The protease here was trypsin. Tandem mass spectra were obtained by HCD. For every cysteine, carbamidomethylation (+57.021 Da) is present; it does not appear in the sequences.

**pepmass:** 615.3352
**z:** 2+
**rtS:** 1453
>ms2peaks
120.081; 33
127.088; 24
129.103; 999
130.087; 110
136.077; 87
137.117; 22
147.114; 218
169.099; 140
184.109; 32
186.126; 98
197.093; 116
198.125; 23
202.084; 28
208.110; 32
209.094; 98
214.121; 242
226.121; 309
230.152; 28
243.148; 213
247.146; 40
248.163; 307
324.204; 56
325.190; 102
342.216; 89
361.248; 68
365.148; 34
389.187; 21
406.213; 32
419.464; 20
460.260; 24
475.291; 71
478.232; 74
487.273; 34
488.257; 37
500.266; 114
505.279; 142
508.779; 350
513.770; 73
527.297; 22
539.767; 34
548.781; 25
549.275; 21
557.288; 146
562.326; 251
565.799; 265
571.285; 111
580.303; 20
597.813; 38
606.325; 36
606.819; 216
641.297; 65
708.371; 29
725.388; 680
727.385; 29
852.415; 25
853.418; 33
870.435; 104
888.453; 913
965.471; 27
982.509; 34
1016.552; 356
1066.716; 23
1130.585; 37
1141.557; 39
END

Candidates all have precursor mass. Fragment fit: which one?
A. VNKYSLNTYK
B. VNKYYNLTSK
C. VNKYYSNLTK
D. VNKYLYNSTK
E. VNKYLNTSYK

C (VNKYYSNLTK). Per candidate, the matched b and y ions number 10 for A, 11 for B, 15 for C, 12 for D and 10 for E.

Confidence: confident
Annotated peaks: y1-H2O 129.103, y1-NH3 130.087, imm(Y) 136.077, y1 147.114, a2 186.126, b2-NH3 197.093, internal-SN 202.084, b2 214.121, y2-H2O 230.152, internal-NK 243.148, y2 248.163, b3-H2O 324.204, b3-NH3 325.190, b3 342.216, y3 361.248, internal-YSN 365.148, internal-NKY 406.213, y4 475.291, internal-YSNL 478.232, b4-H2O 487.273, b4-NH3 488.257, y8-NH3²⁺ 500.266, b4 505.279, y8²⁺ 508.779, y9-NH3²⁺ 557.288, y5 562.326, y9²⁺ 565.799, p-H2O²⁺ 606.325, p-NH3²⁺ 606.819, y6 725.388, y7-H2O 870.435, y7 888.453, b8-NH3 965.471, b8 982.509, y8 1016.552, y9 1130.585